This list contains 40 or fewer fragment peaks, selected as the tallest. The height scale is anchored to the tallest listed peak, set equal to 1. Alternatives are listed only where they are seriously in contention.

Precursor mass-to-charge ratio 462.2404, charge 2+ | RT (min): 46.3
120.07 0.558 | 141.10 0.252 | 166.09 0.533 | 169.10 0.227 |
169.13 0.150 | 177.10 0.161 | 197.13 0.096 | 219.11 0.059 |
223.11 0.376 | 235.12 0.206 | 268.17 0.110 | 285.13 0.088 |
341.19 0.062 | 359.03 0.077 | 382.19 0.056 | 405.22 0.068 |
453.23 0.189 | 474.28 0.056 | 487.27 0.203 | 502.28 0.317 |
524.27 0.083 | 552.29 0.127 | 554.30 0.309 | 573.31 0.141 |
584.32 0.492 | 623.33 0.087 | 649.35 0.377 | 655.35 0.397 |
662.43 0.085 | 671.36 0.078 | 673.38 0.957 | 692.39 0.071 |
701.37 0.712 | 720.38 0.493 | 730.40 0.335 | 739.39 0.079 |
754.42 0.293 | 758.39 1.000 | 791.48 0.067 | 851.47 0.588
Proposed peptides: {"SPRVGGFGF": "99%"}
PTMs: none; Chemical formula: C43H62N12O11; Mass error: +0.2 ppm; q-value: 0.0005; Precursor neutral mass: 922.466 Da; Order not shown by the fragments: S1-P2, V4-G6
Ions assigned: 166.09 y1, 223.11 y2, 739.39 y7, 341.19 b3, 554.30 b6, 701.37 b7, 758.39 b8, 673.38 a7, 730.40 a8
Likely interfering peptide: APVAPHFAL [z=2] - 169.10 b2, 268.17 b3, 487.27 y4, 573.31 b6, 584.32 y5, 655.35 y6, 720.38 b7, 754.42 y7, 851.47 y8

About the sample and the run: Species sampled: Homo sapiens. Sample details: strain: C1R.B*07:02; material: B-lymphoblastoid cells; genotype: transfected with HLA-B*07:02; treatment: uninfected; extract: HLA class I peptides immunopurified with W6/32 antibody; fraction: pool 2. Sample preparation did not include digestion with a protease. Data were collected on Q Exactive.